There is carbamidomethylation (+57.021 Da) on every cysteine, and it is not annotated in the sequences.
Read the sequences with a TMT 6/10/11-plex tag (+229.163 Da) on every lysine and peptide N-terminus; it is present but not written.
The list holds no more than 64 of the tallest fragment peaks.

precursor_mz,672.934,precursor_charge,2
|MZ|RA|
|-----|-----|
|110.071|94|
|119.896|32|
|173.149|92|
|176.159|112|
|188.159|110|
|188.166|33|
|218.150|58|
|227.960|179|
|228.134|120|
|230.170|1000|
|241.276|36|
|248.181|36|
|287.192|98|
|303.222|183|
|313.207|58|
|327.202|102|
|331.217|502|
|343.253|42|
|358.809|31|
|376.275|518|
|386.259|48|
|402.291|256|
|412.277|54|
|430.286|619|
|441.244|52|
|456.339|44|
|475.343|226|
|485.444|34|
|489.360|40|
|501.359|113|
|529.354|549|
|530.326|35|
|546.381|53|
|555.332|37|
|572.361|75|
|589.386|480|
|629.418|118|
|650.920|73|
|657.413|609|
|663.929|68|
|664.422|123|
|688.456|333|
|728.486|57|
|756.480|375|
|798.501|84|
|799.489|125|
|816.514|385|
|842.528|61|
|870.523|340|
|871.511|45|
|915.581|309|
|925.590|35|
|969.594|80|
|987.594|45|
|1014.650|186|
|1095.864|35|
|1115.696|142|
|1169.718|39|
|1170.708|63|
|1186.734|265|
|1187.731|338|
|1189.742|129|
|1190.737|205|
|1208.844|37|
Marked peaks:
230.170	cleaved tag
430.286	b2
657.413	b4
529.354	b3
376.275	y1
331.217	b1
589.386	y3
816.514	y5
756.480	b5
870.523	b6
688.456	y4
915.581	y6
402.291	a2
475.343	y2
1014.650	y7
303.222	a1
799.489	y5-NH3
664.422	prec-NH3++
228.134	VQ internal
629.418	a4
501.359	a3
327.202	VVQ internal
969.594	b7
572.361	y3-NH3
663.929	prec-H2O++
842.528	a6
728.486	a5
412.277	b2-H2O
441.244	VQVN internal
Putative peptide: TVVQVNVK, 99%
PTMs: only the fixed ones
Formula: C55[13C]8H111N13[15N]2O16
Calculated monoisotopic mass: 1343.8542 Da
Stretches of unproven order: none

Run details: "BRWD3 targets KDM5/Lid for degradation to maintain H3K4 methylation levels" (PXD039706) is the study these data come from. The sample was obtained from Drosophila melanogaster. Recorded for this sample: material: embryos; time: 18-24 h after egg laying; extract: anti-HA immunoprecipitation; mixed conditions: BRWD3-HA IP and Oregon-R control IP, 3 replicates each. Peptides were generated by digestion with trypsin. Peptides were fragmented with HCD and the spectra were recorded on Orbitrap Fusion.